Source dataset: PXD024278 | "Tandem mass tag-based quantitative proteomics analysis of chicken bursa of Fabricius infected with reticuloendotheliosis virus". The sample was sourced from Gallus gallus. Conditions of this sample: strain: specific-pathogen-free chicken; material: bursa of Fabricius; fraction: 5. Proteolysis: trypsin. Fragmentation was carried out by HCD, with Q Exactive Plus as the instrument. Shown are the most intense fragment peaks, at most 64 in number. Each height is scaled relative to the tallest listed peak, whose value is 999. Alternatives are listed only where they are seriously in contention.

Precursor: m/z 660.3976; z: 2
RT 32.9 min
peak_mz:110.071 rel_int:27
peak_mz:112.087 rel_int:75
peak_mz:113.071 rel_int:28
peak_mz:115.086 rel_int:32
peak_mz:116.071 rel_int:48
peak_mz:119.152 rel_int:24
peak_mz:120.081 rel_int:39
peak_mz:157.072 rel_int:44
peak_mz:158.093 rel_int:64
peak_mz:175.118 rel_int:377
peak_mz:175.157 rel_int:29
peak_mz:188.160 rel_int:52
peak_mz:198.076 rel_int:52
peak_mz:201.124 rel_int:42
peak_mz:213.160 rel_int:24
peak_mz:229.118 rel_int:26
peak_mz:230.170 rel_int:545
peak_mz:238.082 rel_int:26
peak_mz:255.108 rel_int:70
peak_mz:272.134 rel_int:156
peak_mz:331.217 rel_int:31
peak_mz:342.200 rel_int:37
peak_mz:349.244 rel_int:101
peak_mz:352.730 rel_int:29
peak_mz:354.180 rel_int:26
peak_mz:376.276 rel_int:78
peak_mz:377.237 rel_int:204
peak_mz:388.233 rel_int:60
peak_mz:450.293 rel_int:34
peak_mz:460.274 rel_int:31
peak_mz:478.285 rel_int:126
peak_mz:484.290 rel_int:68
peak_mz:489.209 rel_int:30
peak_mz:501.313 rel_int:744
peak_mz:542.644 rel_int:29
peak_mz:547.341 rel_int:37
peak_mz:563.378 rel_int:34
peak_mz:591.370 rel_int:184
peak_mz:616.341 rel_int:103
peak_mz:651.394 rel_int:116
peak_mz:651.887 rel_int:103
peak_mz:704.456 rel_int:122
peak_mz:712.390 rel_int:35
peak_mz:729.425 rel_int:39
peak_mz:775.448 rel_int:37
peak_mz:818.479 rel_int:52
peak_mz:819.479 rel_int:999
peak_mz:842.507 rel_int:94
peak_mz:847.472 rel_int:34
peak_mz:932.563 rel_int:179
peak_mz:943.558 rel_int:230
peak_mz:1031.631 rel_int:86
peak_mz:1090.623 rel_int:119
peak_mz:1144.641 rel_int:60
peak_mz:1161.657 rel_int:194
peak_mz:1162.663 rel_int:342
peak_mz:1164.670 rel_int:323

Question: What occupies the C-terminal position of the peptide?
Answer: Arginine [R].

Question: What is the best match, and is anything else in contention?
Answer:
1. (+229.16)-FTLLDIVNR | 0.99

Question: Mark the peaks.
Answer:
imm. R-NH3: 112.09
imm. F: 120.08
y1-NH3: 158.09
y1: 175.12
int LD-CO: 201.12
int IV: 213.16
int LD: 229.12
cleaved tag: 230.17
y2-NH3: 272.13
int LLD: 342.20
a1: 349.24
b1: 377.24
y3: 388.23
a2: 450.29
b2-H2O: 460.27
b2: 478.29
y4-NH3: 484.29
y4: 501.31
a3: 563.38
b3: 591.37
y5: 616.34
precursor-H2O^2+: 651.39
precursor-NH3^2+: 651.89
b4: 704.46
y6: 729.43
b5: 819.48
y7: 842.51
b6: 932.56
y8: 943.56
b7: 1031.63

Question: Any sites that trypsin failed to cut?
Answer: Zero missed sites.